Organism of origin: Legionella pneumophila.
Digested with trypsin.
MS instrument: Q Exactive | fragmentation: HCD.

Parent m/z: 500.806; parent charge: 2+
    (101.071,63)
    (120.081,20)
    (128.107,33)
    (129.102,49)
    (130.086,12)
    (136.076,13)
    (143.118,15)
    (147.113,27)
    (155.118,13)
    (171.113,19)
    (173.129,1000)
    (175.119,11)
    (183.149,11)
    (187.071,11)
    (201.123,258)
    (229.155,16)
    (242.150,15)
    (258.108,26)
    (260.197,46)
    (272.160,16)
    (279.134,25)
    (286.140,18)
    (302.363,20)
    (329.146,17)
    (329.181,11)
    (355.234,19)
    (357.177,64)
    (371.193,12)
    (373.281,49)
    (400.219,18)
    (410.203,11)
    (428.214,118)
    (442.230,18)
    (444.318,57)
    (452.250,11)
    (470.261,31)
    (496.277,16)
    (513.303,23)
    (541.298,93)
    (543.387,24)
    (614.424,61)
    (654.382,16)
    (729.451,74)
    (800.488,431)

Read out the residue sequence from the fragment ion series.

Neutral precursor mass: 999.597 Da, from m/z 500.806 at charge 2+.

y ions: C-terminus first, starting mass water plus a proton (19.018):
y1 147.113: +128.095 = K
y2 260.197: +113.084 = L/I
y3 373.281: +113.084 = L/I
y4 444.318: +71.037 = A
y5 543.387: +99.069 = V
y6 614.424: +71.037 = A
y7 729.451: +115.027 = D
y8 800.488: +71.037 = A
MH+ minus the last y ion: 200.12 = perhaps L/I + S, or T + V (order unknown)

Reading the b ions from the N-terminus, with a proton (1.007) as the start:
b2 201.123: +200.116 = perhaps L/I + S, or T + V (order unknown)
b3 272.160: +71.037 = A

Sequence with mass gaps: [gap 200.116]ADAVALLK. Any L could be I.

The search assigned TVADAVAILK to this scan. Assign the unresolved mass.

- TV: calculated 200.116, observed 200.116
Whole peptide: calculated 999.596 Da, measured 999.597.

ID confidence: secure, 99%
Fragment ions: y1-H2O = 129.102 | y1-NH3 = 130.086 | VA-CO internal = 143.118 | y1 = 147.113 | VA internal = 171.113 | a2 = 173.129 | AD internal = 187.071 | b2 = 201.123 | AVA internal = 242.150 | ADA internal = 258.108 | y2 = 260.197 | b3 = 272.160 | VAD internal = 286.140 | AVAI internal = 355.234 | VADA internal = 357.177 | y3 = 373.281 | y4 = 444.318 | y5 = 543.387 | y6 = 614.424 | y7 = 729.451 | y8 = 800.488